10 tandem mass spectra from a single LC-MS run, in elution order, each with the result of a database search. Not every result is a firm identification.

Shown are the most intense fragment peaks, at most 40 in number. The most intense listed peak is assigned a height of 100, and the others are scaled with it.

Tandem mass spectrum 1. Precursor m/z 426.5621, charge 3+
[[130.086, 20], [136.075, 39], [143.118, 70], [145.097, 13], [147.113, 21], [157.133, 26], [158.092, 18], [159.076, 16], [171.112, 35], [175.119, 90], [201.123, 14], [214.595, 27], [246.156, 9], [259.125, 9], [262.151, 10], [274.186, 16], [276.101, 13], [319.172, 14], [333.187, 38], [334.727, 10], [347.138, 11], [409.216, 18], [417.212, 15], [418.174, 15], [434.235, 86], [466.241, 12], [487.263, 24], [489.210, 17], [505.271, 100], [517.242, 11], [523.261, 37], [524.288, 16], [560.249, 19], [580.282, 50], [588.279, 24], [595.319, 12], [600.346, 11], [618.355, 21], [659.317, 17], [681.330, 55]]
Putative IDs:
1) VAAM(+15.99)GAAALATGTR at M+1 (confidence 0.99)
Peak labels:
143.118 a2
158.092 y1-NH3
159.076 internal TG
171.112 b2
175.119 y1
276.101 internal AM(+15.99)G
333.187 y3
347.138 internal AAM(+15.99)G
417.212 y4-NH3
434.235 y4
487.263 y5-H2O
505.271 y5
517.242 b6
588.279 b7
595.319 b8-CH4SO
600.346 y6-H2O
618.355 y6
659.317 b8

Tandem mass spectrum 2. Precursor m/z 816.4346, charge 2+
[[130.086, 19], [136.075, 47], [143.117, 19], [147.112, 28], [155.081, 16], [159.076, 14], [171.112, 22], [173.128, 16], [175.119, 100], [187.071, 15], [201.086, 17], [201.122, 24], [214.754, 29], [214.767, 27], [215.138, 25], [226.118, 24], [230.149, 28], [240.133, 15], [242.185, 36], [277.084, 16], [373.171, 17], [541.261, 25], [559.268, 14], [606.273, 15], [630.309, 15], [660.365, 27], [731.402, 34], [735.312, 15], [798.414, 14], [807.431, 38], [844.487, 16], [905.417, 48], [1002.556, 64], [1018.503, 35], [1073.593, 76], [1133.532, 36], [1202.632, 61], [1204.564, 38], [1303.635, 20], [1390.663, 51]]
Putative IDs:
1) Q(+0.98)ATKEAGTIAGLTVDR (confidence 0.98)
Peak labels:
143.117 internal GL-CO
159.076 internal GT
171.112 internal GL
173.128 internal TV-CO
175.119 y1
201.086 b2
201.122 internal TV
215.138 internal TI
230.149 internal TK
541.261 b5-H2O
559.268 b5
630.309 b6
660.365 y6
731.402 y7
807.431 prec-H2O(2+)
844.487 y8
1002.556 y10
1073.593 y11
1202.632 y12

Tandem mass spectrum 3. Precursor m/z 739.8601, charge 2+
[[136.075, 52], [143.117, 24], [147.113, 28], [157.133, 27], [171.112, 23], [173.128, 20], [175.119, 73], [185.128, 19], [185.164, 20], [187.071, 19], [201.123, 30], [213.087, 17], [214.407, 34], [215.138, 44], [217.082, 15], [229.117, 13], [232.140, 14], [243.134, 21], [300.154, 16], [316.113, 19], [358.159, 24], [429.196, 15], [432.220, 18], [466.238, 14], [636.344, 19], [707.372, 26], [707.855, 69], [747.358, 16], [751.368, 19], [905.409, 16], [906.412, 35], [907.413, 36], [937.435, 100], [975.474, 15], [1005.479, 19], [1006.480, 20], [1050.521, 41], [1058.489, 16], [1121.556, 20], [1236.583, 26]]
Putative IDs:
1) AIM(+15.99)TAN(+0.98)LSLDAADR (confidence 0.50)
Peak labels:
157.133 a2
175.119 y1
185.128 b2
432.220 y4
747.358 y7
975.474 y9

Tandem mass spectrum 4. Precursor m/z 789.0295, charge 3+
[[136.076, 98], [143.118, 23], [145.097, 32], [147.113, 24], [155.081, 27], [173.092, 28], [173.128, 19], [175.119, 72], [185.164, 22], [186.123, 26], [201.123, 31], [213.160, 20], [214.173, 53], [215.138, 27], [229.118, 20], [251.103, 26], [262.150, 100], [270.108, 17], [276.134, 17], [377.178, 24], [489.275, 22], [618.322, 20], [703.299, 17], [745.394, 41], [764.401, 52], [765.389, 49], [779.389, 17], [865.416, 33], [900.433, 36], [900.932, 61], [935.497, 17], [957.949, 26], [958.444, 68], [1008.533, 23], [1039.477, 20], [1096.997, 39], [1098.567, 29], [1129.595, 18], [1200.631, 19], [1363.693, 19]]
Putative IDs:
1) ATN(+0.98)YNAGDRSTDYGIFQIN(+0.98)SR (confidence 0.70)
2) ATNYN(+0.98)AGDRSTDYGIFQIN(+0.98)SR (confidence 0.15)
3) ATN(+0.98)YNAGDRSTDYGIFQ(+0.98)INSR (confidence 0.10)
The fragments leave the site open.
Peak labels under the best match:
136.076 immonium Y
145.097 a2
155.081 b2-H2O
173.092 b2
175.119 y1
201.123 internal IN(+0.98)-CO
229.118 internal IN(+0.98)
262.150 y2
270.108 b3-H2O
276.134 internal FQ
377.178 y3
618.322 y5
765.389 y6
779.389 y13(2+)
865.416 y15(2+)
900.932 y16(2+)
935.497 y8
957.949 y17(2+)
1039.477 y18(2+)
1096.997 y19(2+)
1098.567 y9

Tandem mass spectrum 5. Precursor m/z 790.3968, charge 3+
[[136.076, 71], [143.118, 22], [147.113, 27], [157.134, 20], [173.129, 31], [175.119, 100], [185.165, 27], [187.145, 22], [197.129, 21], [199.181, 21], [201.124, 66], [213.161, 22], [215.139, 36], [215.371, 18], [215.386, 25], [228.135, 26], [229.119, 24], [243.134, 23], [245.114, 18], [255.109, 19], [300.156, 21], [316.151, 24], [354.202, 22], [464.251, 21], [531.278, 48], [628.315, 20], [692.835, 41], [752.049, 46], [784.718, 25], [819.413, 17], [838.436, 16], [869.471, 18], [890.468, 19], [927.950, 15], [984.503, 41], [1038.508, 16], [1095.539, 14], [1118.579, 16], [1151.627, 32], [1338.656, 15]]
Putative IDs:
1) DRIEELIDEGSFQETGAFRR at M+1 (confidence 0.90)
Peak labels:
175.119 y1
255.109 b2-NH3
354.202 y6(2+)
628.315 y11(2+)
692.835 y12(2+)
819.413 y7-NH3
869.471 b7
927.950 y16(2+)
984.503 b8
1095.539 b9-H2O

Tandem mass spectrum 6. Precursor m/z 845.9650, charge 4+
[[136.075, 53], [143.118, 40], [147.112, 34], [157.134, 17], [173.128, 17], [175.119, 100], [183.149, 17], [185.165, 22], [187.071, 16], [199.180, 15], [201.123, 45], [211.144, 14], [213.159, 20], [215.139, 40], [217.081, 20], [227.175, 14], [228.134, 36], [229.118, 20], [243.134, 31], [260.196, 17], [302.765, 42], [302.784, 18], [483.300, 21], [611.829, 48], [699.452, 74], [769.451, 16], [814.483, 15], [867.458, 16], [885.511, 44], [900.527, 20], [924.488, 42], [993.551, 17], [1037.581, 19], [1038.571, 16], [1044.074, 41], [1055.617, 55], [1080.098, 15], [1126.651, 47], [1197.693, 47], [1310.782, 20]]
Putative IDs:
1) VRNLPTGEGLNAATGEYVNLLAAGIADPVKVTR at M+1 (confidence 0.98)
Peak labels:
136.075 immonium Y
173.128 internal VT-CO
175.119 y1
183.149 internal LP-CO
187.071 internal GE
199.180 internal LL-CO
201.123 internal VT
211.144 internal LP
227.175 internal LL
228.134 internal NL
483.300 b4
611.829 b12(2+)
699.452 y6
769.451 y15(2+)
814.483 y7
867.458 b8
885.511 y8
900.527 y17(2+)
924.488 b9
993.551 y19(2+)
1037.581 b10
1044.074 y20(2+)
1055.617 y10
1126.651 y11
1197.693 y12
1310.782 y13

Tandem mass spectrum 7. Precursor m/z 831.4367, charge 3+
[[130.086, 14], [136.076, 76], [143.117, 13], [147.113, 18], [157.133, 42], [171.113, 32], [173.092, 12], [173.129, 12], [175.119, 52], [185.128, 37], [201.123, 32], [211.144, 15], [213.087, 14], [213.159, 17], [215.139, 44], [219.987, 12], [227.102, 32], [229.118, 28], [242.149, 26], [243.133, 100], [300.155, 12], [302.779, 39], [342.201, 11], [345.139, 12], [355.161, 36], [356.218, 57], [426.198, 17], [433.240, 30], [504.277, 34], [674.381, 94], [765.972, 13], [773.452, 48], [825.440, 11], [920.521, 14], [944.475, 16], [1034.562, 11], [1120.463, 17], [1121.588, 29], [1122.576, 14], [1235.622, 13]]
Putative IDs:
1) LELYPEQAPETVSNFVGLATGQK at M+1 (confidence 0.99)
Peak labels:
130.086 y1-NH3
136.076 immonium Y
143.117 internal GL-CO
147.113 y1
157.133 internal LA-CO
171.113 internal GL
173.092 internal AT
173.129 internal TV-CO
185.128 internal LA
201.123 internal TV
215.139 a2
227.102 internal PE
242.149 internal GLA
243.133 b2
355.161 internal PEQ
356.218 b3
426.198 internal PEQA
433.240 y4
504.277 y5
674.381 y7
773.452 y8
920.521 y9
944.475 b8
1034.562 y10
1121.588 y11

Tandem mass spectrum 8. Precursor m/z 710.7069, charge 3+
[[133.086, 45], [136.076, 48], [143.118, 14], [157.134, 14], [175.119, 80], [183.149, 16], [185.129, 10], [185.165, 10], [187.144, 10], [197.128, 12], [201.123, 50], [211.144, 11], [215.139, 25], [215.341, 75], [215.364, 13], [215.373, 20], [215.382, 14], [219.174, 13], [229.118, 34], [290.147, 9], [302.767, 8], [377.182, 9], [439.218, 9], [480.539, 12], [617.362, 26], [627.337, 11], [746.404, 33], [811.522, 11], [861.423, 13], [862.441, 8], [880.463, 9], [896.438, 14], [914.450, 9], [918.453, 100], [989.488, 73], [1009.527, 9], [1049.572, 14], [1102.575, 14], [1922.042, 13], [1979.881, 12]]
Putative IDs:
1) EVLDAVEGTLIAGDETLLDR at M+1 (confidence 0.99)
Peak labels:
157.134 internal IA-CO
175.119 y1
185.129 internal IA
187.144 internal TL-CO
197.128 internal TL-H2O
201.123 a2
215.139 internal TL
229.118 b2
290.147 y2
439.218 b4-H2O
617.362 y5
627.337 b6
746.404 y6
896.438 b9-H2O
914.450 b9
918.453 y8
989.488 y9
1009.527 b10-H2O
1102.575 y10

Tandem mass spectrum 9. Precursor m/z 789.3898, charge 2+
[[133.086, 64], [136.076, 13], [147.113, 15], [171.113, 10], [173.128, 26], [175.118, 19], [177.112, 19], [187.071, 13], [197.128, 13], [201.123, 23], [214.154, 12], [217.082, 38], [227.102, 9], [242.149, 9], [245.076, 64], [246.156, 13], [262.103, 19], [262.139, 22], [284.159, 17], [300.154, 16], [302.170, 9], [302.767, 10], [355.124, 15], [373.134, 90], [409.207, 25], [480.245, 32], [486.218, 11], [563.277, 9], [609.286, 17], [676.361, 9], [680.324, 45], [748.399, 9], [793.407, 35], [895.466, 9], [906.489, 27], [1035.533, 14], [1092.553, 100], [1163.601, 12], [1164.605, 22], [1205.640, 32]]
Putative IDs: no peptide assigned

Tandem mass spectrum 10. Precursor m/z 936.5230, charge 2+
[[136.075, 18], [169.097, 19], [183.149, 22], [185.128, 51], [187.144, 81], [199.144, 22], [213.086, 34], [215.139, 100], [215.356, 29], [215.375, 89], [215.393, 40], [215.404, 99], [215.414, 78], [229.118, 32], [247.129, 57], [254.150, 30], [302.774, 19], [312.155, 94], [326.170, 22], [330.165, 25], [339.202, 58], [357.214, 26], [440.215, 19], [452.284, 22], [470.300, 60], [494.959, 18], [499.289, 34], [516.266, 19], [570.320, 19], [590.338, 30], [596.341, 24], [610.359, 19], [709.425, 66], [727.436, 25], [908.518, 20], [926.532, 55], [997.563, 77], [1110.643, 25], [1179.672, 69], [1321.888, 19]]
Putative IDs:
1) IAATLTGVAQAISVVETLD (confidence 0.90)
Peak labels:
185.128 b2
187.144 internal TL-CO
199.144 internal VV
215.139 internal TL
229.118 y2-H2O
247.129 y2
330.165 y3-H2O
339.202 b4-H2O
357.214 b4
452.284 b5-H2O
470.300 b5
610.359 b7-H2O
709.425 b8-H2O
727.436 b8
908.518 b10-H2O
926.532 b10
997.563 b11
1110.643 b12
1179.672 b13-H2O

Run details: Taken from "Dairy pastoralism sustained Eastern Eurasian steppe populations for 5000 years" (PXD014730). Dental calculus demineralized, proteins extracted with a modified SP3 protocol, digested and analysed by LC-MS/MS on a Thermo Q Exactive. Recorded for this sample: organism: Homo sapiens (ancient); material: dental calculus; extract: demineralized, SP3 protein extraction. Proteolysis was carried out with trypsin. Tandem mass spectra were obtained on Q Exactive.